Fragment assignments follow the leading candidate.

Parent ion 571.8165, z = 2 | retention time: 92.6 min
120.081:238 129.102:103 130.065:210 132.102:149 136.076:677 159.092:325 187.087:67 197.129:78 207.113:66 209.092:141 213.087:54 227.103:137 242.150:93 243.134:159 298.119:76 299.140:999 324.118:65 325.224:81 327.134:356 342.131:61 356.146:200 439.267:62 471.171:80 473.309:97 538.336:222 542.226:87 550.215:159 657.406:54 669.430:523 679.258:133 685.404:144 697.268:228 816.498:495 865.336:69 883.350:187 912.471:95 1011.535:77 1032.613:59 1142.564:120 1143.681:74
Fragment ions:
132.102,y1
473.309,y4
669.430,y6
816.498,y7
327.134,b2
912.471,b7
1011.535,b8
299.140,a2
197.129,int(PV)
325.224,int(PVK)
439.267,int(PVKN)
538.336,int(PVKNV)
120.081,imm F
136.076,imm Y
Best candidate: YYFPVKNVI
Reliability: confident
PTMs: none | Chemical formula: C58H83N11O13 | Calculated mass: 1141.6172 Da | Backbone bonds with an ion: 5 of 8 | Protein's organism: Homo sapiens | Residues whose order the peaks leave open: P4-V5, K6-N7

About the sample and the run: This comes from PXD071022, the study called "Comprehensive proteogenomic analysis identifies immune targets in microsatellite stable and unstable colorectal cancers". The sample material stems from Homo sapiens. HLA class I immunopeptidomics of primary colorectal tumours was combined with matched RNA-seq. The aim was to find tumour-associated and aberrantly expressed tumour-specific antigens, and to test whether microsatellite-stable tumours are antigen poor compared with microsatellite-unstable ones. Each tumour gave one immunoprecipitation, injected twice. Recorded for this sample: material: primary tumor tissue (large intestine); clinical group: colorectal adenocarcinoma; extract: HLA class I peptides (W6/32 immunoprecipitation). A protease was not used on the sample before the peptides were measured. Tandem mass spectra were obtained on Orbitrap Ascend.